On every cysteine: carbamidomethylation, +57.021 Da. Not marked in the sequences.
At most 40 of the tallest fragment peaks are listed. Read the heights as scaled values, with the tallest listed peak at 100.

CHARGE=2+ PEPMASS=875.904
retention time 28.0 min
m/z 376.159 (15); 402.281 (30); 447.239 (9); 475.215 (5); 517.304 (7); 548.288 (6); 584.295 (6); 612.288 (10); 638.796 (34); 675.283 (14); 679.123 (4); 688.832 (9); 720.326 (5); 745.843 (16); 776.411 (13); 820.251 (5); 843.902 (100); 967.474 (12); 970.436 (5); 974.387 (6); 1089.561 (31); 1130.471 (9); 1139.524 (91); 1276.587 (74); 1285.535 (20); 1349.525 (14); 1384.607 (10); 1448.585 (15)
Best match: LM[+15.9949]DVHGDYSAEDVGVK
Confidence in the match: 0.99
Alternative assignments: n/a
Modifications: oxidation on M2; Formula: C74H115N19O28S; Intensity explained: 75%; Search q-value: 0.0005; Observed mass: 1749.793 Da
Annotation:
b3 376.159
b4 475.215
y5 517.304
b5-CH4SO 548.288
b5 612.288
y12^2 638.796
y14^2 745.843
parent-CH4SO^2 843.902
y9 967.474
y11 1139.524
y12 1276.587
b12-CH4SO 1285.535
b12 1349.525
b13-CH4SO 1384.607
b13 1448.585

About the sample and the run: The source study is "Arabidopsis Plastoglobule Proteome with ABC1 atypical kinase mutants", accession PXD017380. The biological material was derived from Arabidopsis thaliana. Cleavage enzyme: trypsin. The instrument was Q Exactive.